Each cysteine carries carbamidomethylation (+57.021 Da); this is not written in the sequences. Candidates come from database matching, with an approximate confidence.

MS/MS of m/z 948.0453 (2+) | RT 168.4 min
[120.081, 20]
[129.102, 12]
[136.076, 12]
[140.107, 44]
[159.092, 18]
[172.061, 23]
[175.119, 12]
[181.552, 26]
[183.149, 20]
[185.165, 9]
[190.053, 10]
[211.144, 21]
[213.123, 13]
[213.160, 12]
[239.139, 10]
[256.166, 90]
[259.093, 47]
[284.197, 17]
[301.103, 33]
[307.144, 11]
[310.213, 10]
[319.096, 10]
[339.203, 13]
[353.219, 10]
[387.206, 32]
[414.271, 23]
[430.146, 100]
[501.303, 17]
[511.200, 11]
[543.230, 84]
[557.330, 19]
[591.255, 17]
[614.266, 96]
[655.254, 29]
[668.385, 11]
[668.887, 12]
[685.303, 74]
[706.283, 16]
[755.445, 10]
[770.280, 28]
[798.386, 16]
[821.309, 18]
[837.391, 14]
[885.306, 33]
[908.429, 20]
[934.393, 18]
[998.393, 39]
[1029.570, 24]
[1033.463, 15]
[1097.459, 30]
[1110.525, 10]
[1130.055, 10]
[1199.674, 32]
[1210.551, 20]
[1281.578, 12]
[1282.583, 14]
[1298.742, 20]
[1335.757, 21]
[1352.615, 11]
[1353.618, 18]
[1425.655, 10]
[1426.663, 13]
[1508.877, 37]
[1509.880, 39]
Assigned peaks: 414.271 is y4, 501.303 is y5, 1029.570 is y9, 1199.674 is y11, 1298.742 is y12, 1508.877 is y14, 256.166 is b2, 387.206 is b3, 129.102 is y1-H2O, 239.139 is b2-NH3, 159.092 is imm W, 1509.880 is y14 M+1
Putative peptide: AK(+56.03)MPIVGLGTWK(+56.03)SPLGK (40%)
Neutral mass: 1894.076 Da

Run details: The study covers Escherichia coli and Homo sapiens. The sample: strain: A549; material: cells; treatment: no fixation; dose: 1 mM labeling reagent; time: 30 min labeling; medium: Ham's F-12K with 10% FBS. enzyme=trypsin. MS instrument: Orbitrap Eclipse | fragmentation: HCD.